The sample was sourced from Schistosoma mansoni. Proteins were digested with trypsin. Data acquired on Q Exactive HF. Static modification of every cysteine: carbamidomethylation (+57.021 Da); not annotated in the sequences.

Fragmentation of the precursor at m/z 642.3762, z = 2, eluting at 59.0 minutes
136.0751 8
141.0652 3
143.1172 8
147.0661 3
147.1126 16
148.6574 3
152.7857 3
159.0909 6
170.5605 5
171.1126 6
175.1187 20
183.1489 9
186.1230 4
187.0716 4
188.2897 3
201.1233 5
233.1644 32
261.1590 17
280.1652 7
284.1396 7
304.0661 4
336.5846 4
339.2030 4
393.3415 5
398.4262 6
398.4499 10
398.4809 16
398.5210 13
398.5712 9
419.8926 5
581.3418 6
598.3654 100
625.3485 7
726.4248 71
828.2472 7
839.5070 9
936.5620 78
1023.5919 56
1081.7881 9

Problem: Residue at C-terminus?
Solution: Arginine (R)

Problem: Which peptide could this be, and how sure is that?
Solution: FLSPLQPVNIR, 99%

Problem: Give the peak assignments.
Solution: y5 (598.3654); y8 (936.5620); y6 (726.4248); y9 (1023.5919); a2 (233.1644); y1 (175.1187); b2 (261.1590); y7 (839.5070); y5-NH3 (581.3418); internal LS (201.1233); internal PLQ (339.2030)

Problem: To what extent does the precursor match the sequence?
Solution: Theoretical m/z 642.3772; mass error -1.5 ppm.

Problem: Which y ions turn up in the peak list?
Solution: y1, y5, y6, y7, y8 and y9.